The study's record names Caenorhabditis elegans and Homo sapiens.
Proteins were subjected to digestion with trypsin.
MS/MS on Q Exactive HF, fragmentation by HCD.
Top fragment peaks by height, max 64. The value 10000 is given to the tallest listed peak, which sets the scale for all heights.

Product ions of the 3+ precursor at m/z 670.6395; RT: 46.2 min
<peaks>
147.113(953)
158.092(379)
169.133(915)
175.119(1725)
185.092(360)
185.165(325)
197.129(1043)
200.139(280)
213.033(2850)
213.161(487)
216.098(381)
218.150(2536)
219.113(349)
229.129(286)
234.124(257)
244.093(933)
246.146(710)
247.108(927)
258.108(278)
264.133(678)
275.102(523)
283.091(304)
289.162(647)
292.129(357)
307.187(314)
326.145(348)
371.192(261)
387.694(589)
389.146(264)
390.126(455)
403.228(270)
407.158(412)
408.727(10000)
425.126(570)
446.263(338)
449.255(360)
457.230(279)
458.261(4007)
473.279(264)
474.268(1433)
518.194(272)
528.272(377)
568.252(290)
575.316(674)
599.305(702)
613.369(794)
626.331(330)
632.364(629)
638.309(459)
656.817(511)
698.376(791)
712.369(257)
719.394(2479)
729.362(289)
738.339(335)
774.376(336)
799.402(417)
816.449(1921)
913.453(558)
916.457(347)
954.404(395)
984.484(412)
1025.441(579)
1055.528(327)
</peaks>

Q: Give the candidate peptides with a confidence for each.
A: QYDQYGAEAANSHTPTTR (confidence 0.99)

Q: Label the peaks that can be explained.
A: y1 at 175.119; y4 at 474.268; a2 at 264.133; y5 at 575.316; y8 at 913.453; b2-NH3 at 275.102; y13²⁺ at 656.817; b3-NH3 at 390.126; y7 at 799.402; b3 at 407.158; y9 at 984.484; y1-NH3 at 158.092; y10²⁺ at 528.272; b2 at 292.129; internal SHT at 326.145; y14²⁺ at 738.339; y10 at 1055.528; y8²⁺ at 457.230; internal GAE at 258.108; b4-NH3 at 518.194; b3-H2O at 389.146; y6 at 712.369